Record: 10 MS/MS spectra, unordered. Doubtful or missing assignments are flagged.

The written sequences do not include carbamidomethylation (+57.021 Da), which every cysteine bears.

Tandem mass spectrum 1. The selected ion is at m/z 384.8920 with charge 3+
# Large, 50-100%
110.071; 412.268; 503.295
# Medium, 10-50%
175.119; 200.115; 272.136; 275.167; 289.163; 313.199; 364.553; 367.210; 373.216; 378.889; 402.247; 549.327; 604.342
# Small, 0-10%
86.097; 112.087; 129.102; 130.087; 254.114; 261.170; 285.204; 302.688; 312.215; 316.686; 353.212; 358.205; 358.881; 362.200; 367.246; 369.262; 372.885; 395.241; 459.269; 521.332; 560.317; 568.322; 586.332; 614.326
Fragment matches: 175.119 = y1+, 289.163 = y2+, 402.247 = y3+, 503.295 = y4+, 604.342 = y5+, 272.136 = y2-NH3+, 586.332 = y5-H2O+, 362.200 = y6-H2O++, 378.889 = parent-NH3+++, 86.097 = Imm-L/I, 110.071 = Imm-H, 112.087 = Imm-R-NH3
Rank 1: [Acetyl]-RIVHTTLNR isolated at M+1 (strong, 90%)
Mods: acetylation on the N-terminus
Elemental formula: C49H86N18O14

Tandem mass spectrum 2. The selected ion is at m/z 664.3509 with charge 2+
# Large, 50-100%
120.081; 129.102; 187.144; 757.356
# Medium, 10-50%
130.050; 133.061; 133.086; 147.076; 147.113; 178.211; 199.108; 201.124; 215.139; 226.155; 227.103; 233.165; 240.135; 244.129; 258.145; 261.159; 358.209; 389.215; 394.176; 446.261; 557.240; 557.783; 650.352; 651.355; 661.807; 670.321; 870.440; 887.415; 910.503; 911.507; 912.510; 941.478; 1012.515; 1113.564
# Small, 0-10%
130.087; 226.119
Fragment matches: 147.113 = y1+, 394.176 = y3+, 557.240 = y4+, 670.321 = y5+, 757.356 = y6+, 870.440 = y7+, 941.478 = y8+, 1012.515 = y9+, 1113.564 = y10+, 215.139 = b2+, 129.102 = y1-H2O+, 130.087 = y1-NH3+, 187.144 = a2+, 226.119 = internal TAA-H2O, 244.129 = internal TAA
Rank 1: TLTAAISIYCSK (very strong, 99%)
Mods: only the fixed ones
Elemental formula: C58H98N14O19S

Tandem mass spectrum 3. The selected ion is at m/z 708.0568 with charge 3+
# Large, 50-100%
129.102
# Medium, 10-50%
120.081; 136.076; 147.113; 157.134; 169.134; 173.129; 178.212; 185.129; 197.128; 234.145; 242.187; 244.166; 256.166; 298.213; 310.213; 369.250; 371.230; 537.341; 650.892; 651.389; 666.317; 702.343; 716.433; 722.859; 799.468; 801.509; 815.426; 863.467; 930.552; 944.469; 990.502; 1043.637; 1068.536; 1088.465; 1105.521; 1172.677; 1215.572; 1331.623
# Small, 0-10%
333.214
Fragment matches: 147.113 = y1+, 244.166 = y2+, 537.341 = y5+, 651.389 = y6+, 990.502 = y9+, 1105.521 = y10+, 1331.623 = y12+, 666.317 = y12++, 722.859 = y13++, 185.129 = b2+, 256.166 = b3+, 369.250 = b4+, 129.102 = y1-H2O+, 157.134 = a2+, 298.213 = internal IAL, 310.213 = internal LPV
Rank 1: AIALLPVLPEN[Deamidated]SHDNPPVPK (very strong, 98%)
Mods: deamidation on N11
Elemental formula: C97H156N24O29

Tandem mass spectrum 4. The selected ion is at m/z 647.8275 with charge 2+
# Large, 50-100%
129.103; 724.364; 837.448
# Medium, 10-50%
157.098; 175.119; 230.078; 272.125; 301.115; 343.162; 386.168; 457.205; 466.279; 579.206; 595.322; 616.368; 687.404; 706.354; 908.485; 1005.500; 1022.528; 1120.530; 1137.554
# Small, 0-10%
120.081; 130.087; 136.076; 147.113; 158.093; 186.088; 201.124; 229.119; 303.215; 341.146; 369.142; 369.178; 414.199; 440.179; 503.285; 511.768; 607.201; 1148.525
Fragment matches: 175.119 = y1+, 303.215 = y2+, 466.279 = y3+, 595.322 = y4+, 724.364 = y5+, 837.448 = y6+, 908.485 = y7+, 1022.528 = y8+, 511.768 = y8++, 1137.554 = y9+, 158.093 = y1-NH3+, 706.354 = y5-H2O+, 1005.500 = y8-NH3+, 1120.530 = y9-NH3+, 186.088 = internal NA, 230.078 = internal DN, 301.115 = internal DNA, 414.199 = internal DNAI, 136.076 = Imm-Y
Rank 1: [Acetyl]-LDNAIEEYKR isolated at M+2 (strong, 90%)
Mods: acetylation on the N-terminus
Elemental formula: C56H89N15O20

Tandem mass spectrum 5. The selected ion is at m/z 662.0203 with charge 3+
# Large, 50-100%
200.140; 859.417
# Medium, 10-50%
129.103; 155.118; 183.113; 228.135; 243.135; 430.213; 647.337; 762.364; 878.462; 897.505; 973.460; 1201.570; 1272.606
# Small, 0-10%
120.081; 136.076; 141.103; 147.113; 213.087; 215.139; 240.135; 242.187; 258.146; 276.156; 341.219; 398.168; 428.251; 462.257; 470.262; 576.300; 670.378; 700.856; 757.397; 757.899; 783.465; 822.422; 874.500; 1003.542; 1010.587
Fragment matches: 147.113 = y1+, 276.156 = y2+, 462.257 = y4+, 576.300 = y5+, 647.337 = y6+, 762.364 = y7+, 859.417 = y8+, 430.213 = y8++, 973.460 = y9+, 1201.570 = y11+, 1272.606 = y12+, 700.856 = y13++, 757.397 = y14++, 878.462 = y16++, 228.135 = b2+, 341.219 = b3+, 470.262 = b4+, 897.505 = b8+, 1010.587 = b9+, 129.103 = y1-H2O+, 258.146 = y2-H2O+, 200.140 = a2+, 213.087 = internal PN[Deamidated], 215.139 = internal LE-CO, 242.187 = internal LK, 243.135 = internal LE, 398.168 = internal NPN[Deamidated]A, 428.251 = internal LKAD, 757.899 = y14++ isotope
Rank 1: NILELKADLNPN[Deamidated]ANSVEK isolated at M+1 (very strong, 98%)
Mods: deamidation on N12
Elemental formula: C85H143N23O31

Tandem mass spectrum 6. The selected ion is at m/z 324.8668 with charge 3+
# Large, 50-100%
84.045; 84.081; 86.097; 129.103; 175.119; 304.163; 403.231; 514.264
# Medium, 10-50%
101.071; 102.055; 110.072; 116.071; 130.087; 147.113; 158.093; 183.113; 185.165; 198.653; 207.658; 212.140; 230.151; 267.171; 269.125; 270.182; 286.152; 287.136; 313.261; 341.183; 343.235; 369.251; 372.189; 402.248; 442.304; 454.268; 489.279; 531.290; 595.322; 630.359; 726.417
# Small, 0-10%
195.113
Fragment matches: none
Rank 1: none found

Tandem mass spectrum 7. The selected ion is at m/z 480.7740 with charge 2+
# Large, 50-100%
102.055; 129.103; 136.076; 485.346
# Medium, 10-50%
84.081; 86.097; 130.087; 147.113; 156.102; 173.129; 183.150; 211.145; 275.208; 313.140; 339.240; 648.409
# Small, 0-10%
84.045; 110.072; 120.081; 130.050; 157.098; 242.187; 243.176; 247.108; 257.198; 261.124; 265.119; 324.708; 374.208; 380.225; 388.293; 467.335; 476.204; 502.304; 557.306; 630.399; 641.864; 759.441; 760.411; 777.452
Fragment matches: none
Rank 1: no reliable match

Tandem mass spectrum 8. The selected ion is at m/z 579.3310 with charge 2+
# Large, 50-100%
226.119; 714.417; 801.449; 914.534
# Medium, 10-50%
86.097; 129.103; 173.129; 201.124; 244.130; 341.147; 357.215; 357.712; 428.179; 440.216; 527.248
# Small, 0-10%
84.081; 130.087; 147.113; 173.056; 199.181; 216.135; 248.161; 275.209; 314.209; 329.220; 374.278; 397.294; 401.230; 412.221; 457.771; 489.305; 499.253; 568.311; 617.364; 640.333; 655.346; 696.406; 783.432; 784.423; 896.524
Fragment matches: 147.113 = y1+, 275.209 = y2+, 374.278 = y3+, 489.305 = y4+, 617.364 = y5+, 714.417 = y6+, 357.712 = y6++, 801.449 = y7+, 401.230 = y7++, 914.534 = y8+, 457.771 = y8++, 129.103 = y1-H2O+, 130.087 = y1-NH3+, 696.406 = y6-H2O+, 783.432 = y7-H2O+, 784.423 = y7-NH3+, 896.524 = y8-H2O+, 173.129 = internal IS-CO, 201.124 = internal IS, 226.119 = internal PQ, 314.209 = internal IIS, 341.147 = internal PQD, 428.179 = internal SPQD, 440.216 = internal PQDV, 568.311 = internal PQDVK, 84.081 = Imm-K-NH3, 86.097 = Imm-L/I
Rank 1: [Acetyl]-SIISPQDVKK isolated at M+1 (very strong, 99%)
Mods: acetylation on the N-terminus
Elemental formula: C51H89N13O17

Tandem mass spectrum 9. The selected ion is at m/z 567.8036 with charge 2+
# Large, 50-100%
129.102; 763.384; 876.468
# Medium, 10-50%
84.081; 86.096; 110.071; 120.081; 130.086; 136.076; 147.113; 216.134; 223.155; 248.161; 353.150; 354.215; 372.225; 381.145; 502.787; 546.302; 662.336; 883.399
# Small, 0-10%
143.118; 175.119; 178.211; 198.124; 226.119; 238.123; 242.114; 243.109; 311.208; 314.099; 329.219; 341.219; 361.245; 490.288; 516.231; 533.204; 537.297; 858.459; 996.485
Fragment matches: 147.113 = y1+, 248.161 = y2+, 361.245 = y3+, 490.288 = y4+, 662.336 = y6+, 763.384 = y7+, 876.468 = y8+, 502.787 = y9++, 129.102 = y1-H2O+, 130.086 = y1-NH3+, 858.459 = y8-H2O+, 84.081 = Imm-K-NH3, 86.096 = Imm-L/I
Rank 1: [Acetyl]-SKLTGDELTK isolated at M+1 (strong, 90%)
Mods: acetylation on the N-terminus
Elemental formula: C48H84N12O19

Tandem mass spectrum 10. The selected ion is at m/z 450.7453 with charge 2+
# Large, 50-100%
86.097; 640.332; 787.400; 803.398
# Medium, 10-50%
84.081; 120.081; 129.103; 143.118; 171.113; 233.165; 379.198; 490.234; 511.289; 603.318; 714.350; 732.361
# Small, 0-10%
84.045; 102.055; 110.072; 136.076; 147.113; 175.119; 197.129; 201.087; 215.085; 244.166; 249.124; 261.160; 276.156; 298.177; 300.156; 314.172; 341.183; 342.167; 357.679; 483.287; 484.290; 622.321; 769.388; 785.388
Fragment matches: 147.113 = y1+, 261.160 = y2+, 490.234 = y4+, 603.318 = y5+, 298.177 = b3+, 640.332 = b6+, 129.103 = y1-H2O+, 622.321 = b6-H2O+, 84.081 = Imm-K-NH3, 86.097 = Imm-L/I
Rank 1: SPILNN[Deamidated]NK (weak, 50%); SPILN[Deamidated]NNK (weak, 40%); SPILNNN[Deamidated]K (very weak, 10%)
The peaks do not settle the modification site.

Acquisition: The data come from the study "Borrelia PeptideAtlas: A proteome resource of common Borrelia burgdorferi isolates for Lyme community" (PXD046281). The sample was sourced from Borreliella burgdorferi.